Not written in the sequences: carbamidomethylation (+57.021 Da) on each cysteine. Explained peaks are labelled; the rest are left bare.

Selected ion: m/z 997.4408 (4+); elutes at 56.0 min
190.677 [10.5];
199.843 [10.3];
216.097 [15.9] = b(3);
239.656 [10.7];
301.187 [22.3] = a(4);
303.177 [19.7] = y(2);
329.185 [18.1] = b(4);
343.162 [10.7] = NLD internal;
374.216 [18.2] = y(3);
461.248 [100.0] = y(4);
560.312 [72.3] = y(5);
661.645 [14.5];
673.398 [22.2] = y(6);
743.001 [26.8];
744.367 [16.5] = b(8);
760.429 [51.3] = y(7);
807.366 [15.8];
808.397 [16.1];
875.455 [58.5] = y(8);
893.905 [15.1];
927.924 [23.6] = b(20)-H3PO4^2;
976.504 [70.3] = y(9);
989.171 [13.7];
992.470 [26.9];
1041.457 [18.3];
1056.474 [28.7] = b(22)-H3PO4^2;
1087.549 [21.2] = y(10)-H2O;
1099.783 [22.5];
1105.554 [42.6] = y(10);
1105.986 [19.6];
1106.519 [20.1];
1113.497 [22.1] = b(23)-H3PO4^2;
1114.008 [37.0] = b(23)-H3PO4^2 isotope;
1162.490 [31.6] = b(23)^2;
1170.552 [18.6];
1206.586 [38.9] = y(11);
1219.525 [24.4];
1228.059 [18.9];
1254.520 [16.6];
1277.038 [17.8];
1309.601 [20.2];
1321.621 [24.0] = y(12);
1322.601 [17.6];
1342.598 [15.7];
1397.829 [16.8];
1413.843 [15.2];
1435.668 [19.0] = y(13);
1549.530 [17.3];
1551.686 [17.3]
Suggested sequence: TGGIGDSRPPS(+79.97)FHPHAGGGSQENLDNDTETDSLVSAQR
How sure: tentative, 55%
Could also be: TGGIGDSRPPSFHPHAGGGS(+79.97)QENLDNDTETDSLVSAQR (speculative, 25%); TGGIGDS(+79.97)RPPSFHPHAGGGSQENLDNDTETDSLVSAQR (speculative, 10%)
Positional isomers that this scan does not fully resolve.
Organism: Homo sapiens
Precursor neutral mass: 3985.734 Da

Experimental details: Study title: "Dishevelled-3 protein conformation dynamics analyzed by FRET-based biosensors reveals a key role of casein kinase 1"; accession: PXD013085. Sample species: Homo sapiens. Conditions of this sample: strain: HEK293; material: immunoprecipitated FLAG-DVL3 gel band from cells; genotype: FLAG-DVL3 overexpression; extract: TiO2 phosphopeptide enrichment; method: nanoLC-MS/MS DDA HCD, 65 min gradient. The digestion used trypsin. Spectra were acquired by HCD fragmentation.